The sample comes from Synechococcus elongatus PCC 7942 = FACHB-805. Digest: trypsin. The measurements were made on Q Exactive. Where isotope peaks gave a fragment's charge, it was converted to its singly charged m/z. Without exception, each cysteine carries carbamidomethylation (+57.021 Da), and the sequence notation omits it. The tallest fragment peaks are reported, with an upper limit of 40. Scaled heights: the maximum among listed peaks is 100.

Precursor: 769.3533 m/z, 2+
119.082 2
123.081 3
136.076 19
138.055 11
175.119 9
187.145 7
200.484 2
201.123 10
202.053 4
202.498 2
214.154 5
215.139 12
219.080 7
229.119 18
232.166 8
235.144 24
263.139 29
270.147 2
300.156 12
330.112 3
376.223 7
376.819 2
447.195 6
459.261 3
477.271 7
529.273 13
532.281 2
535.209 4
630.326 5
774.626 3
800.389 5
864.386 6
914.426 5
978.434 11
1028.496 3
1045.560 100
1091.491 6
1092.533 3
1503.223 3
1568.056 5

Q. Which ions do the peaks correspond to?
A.
175.119: y1 +R
529.273: y4 +PQE
630.326: y5 +T
864.386: y7 +SM[Oxidation]
978.434: y8 +N
229.119: b2 +VE
300.156: b3 +A
447.195: b4 +M[Oxidation]
800.389: y7-64
201.123: a2

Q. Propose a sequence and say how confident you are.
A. VEAM[Oxidation]INSM[Oxidation]TPQER - near certain, 99%

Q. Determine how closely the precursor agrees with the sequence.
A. m/z calculated: 769.3529. Resulting error: +0.5 ppm.